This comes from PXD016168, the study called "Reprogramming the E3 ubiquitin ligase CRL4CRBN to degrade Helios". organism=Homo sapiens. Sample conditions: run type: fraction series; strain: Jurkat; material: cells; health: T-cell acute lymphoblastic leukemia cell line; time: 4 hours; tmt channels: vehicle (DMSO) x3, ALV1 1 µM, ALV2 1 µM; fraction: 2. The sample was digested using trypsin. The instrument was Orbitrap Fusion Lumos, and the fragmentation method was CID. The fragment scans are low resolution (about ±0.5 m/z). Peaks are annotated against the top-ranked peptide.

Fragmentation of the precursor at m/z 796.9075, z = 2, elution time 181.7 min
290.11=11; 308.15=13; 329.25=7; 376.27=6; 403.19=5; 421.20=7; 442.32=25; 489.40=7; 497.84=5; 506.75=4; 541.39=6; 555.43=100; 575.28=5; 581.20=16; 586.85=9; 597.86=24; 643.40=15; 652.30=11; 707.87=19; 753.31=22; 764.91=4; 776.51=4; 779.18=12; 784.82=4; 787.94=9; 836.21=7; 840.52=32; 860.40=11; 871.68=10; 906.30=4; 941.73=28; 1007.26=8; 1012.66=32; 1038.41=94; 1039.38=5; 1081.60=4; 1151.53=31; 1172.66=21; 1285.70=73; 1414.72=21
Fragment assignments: 308.15: y2 | 421.20: y3 | 581.20: y4 | 652.30: y5 | 753.31: y6 | 1038.41: y9 | 1151.53: y10 | 329.25: b1 | 442.32: b2 | 555.43: b3 | 840.52: b6 | 941.73: b7 | 1012.66: b8 | 1172.66: b9 | 1285.70: b10 | 1414.72: b11 | 290.11: y2-H2O | 403.19: y3-H2O | 787.94: parent-H2O^2 | 1039.38: y9 M+1
Potential peptides:
1) (tmt)-VILPGMTAC(cam)IEC(cam), high, 99%
PTMs: a TMT 6/10/11-plex tag on the N-terminus, carbamidomethylation on C9 and carbamidomethylation on C12 | Monoisotopic mass: 1591.7975 Da | Error: +1.9 ppm | Cleavages seen: 9 of 11 | Protein: NEDD8-activating enzyme E1 catalytic subunit (UBA3, Q8TBC4) | Taxon: Homo sapiens | Measured neutral mass: 1591.800 Da | Order not shown by the fragments: P4-M6